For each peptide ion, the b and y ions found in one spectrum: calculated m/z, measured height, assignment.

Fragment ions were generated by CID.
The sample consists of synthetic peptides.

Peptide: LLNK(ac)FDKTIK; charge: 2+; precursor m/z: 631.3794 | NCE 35
227.175	9	b2
260.197	10	y2
302.687	5	y5++
329.700	13	b5++
341.218	10	b3
361.245	14	y3
376.221	2	y6++
387.213	4	b6++
451.261	5	b7++
461.274	11	y7++
489.340	56	y4
501.785	13	b8++
511.324	27	b4
518.295	100	y8++
558.327	11	b9++
574.837	58	y9++
604.366	25	y5
658.392	8	b5
751.435	52	y6
773.419	45	b6
901.514	7	b7
921.540	27	y7
1002.562	34	b8
1035.583	47	y8
1115.646	63	b9
1148.667	1	y9

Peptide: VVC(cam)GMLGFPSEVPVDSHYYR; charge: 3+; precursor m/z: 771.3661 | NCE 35
338.182	2	y2
359.175	3	b3
416.196	1	b4
470.220	1	y7++
518.746	11	y8++
547.237	7	b5
568.280	2	y9++
632.801	3	y10++
638.305	1	y4
660.321	21	b6
676.318	2	y11++
717.342	8	b7
724.844	31	y12++
725.337	33	y5
798.378	25	y13++
826.889	100	y14++
840.363	2	y6
864.411	10	b8
883.431	44	y15++
948.951	9	y16++
961.463	2	b9
977.462	36	y17++
1036.485	13	y8
1048.495	2	b10
1057.477	42	y18++
1135.553	1	y9
1177.538	2	b11
1276.606	2	b12
1448.680	1	y12

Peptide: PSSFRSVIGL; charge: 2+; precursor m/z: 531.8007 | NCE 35
185.092	9	b2
189.123	20	y2
272.124	2	b3
288.150	2	b5++
302.207	19	y3
331.666	1	b6++
381.201	46	b7++
401.276	7	y4
419.193	8	b4
437.743	100	b8++
439.758	2	y8++
466.253	35	b9++
483.274	3	y9++
488.308	6	y5
575.294	9	b5
644.409	10	y6
662.326	3	b6
761.394	74	b7
791.477	10	y7
874.478	51	b8
878.509	41	y8
931.500	11	b9
965.541	21	y9

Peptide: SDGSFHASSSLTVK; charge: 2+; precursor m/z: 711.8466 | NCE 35
246.181	4	y2
260.088	2	b3
347.229	4	y3
361.208	3	y7++
396.727	2	y8++
438.678	3	b9++
460.313	2	y4
465.256	19	y9++
494.188	4	b5
538.790	10	y10++
547.345	8	y5
582.306	10	y11++
589.260	8	b12++
610.817	100	y12++
631.247	24	b6
634.377	12	y6
638.794	10	b13++
668.331	13	y13++
702.284	86	b7
721.409	21	y7
789.316	8	b8
792.446	51	y8
876.348	4	b9
929.505	33	y9
963.380	3	b10
1076.573	11	y10
1163.605	1	y11
1177.512	7	b12
1276.580	12	b13